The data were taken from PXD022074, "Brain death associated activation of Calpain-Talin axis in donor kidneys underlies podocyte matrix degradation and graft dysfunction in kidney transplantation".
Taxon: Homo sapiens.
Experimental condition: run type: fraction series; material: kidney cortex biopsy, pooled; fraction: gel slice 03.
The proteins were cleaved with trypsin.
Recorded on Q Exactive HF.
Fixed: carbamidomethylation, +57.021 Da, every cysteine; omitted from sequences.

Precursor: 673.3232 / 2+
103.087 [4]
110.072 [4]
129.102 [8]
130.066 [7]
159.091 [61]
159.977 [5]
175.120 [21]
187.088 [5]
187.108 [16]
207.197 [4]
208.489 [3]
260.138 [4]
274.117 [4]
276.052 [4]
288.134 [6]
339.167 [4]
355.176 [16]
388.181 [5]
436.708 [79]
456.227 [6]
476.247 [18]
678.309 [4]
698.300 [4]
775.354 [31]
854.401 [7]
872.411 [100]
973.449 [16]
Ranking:
1) VSWTPPSDSVDR | 0.99
Molecular formula: C58H88N16O21 | Theoretical neutral mass: 1344.6310 Da | Precursor mass error: +0.6 ppm | Share of listed intensity explained: 89% | From protein: Collagen alpha-1(XII) chain (COL12A1, Q99715) | Position in protein: 1403-1414 | Species: Homo sapiens
Fragment matches:
- 175.120: y1
- 476.247: y4
- 678.309: y6
- 775.354: y7
- 388.181: y7 2+
- 872.411: y8
- 436.708: y8 2+
- 973.449: y9
- 187.108: b2
- 854.401: y8-H2O
- 355.176: b3-H2O
- 456.227: b4-H2O
- 260.138: int(WT-CO)
- 274.117: int(SW)
- 288.134: int(WT)
- 159.091: immonium W